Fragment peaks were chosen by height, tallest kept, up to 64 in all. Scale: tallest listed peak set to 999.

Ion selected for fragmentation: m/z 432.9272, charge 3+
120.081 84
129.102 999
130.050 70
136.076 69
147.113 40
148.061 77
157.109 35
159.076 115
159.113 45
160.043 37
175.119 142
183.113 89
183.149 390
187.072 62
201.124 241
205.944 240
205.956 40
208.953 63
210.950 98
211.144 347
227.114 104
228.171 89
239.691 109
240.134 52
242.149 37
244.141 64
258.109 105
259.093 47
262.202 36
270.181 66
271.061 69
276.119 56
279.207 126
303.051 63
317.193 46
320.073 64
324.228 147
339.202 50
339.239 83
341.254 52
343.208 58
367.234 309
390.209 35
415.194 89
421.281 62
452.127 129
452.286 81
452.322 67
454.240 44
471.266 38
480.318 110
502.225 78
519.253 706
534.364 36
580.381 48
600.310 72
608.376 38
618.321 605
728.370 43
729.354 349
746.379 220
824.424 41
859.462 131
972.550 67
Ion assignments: y(1) +E 148.061 | y(2) +Q 276.119 | y(4) +SR 519.253 | y(5) +V 618.321 | y(6) +Q 746.379 | y(7) +L 859.462 | y(8) +L 972.550 | b(2) +VK 228.171 | y(1)-H2O 130.050 | y(2)-H2O 258.109 | y(2)-NH3 259.093 | y(3)-NH3 415.194 | y(4)-NH3 502.225 | y(5)-H2O 600.310 | y(6)-H2O 728.370 | y(6)-NH3 729.354 | b(2)-NH3 211.144 | b(4)-NH3 421.281 | b(5)-NH3 534.364 | internal PLL 324.228 | internal KPL 339.239 | internal VSR 343.208 | internal PLLQ 452.286 | internal KPLL 452.322 | internal QVSR 471.266
Peptide call: VKPLLQVSRQE
Match confidence: 0.98
Competing matches: -
Modifications: none | Chemical formula: C57H101N17O17 | Mass error: +2.8 ppm | Cleavages seen: 8 of 10 | Protein's organism: Homo sapiens | Precursor neutral mass: 1295.760 Da

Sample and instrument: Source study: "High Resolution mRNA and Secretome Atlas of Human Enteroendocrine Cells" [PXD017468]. The specimen is from Homo sapiens. Human gut organoids were induced to form enteroendocrine cells by transient NEUROG3 expression to map the hormones and peptides these cells secrete. Conditioned media from forskolin-stimulated organoids were split by a 10 kDa filter, and the endogenous peptide filtrate was analysed by LC-MS. Ileal enteroendocrine organoid secretomes are compared with control organoids in triplicate. Protease used: trypsin. Spectra were acquired by HCD fragmentation; the instrument was Q Exactive HF.